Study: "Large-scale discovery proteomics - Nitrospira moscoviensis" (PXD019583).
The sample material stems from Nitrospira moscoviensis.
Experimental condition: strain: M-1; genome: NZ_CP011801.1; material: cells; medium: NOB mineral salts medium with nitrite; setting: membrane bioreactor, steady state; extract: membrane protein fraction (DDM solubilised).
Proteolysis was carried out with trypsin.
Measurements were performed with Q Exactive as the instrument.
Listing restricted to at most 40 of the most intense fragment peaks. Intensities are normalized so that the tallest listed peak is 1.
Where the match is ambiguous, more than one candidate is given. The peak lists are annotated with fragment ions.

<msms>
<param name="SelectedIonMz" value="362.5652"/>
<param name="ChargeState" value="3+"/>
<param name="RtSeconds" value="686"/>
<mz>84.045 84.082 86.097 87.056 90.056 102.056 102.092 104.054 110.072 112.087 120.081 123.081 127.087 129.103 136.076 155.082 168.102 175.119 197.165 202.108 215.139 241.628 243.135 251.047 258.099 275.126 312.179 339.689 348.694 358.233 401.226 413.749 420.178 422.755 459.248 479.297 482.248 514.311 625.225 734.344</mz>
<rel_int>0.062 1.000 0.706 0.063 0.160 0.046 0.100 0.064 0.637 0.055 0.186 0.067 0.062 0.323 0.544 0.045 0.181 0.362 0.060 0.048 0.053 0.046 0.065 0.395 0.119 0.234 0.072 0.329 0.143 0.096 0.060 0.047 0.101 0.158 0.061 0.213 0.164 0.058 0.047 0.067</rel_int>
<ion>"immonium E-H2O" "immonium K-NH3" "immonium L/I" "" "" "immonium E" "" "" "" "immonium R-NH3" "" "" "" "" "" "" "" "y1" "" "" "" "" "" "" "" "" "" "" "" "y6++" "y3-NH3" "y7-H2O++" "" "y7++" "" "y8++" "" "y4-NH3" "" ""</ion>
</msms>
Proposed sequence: KIEALLSRR [very high, 99%]
Intensity explained: 39%; Cleavages seen: 4 of 8; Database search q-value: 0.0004; Protein: Outer membrane lipoprotein BamD-like domain-containing protein (NITMOv2_2231, A0A0K2GDF4)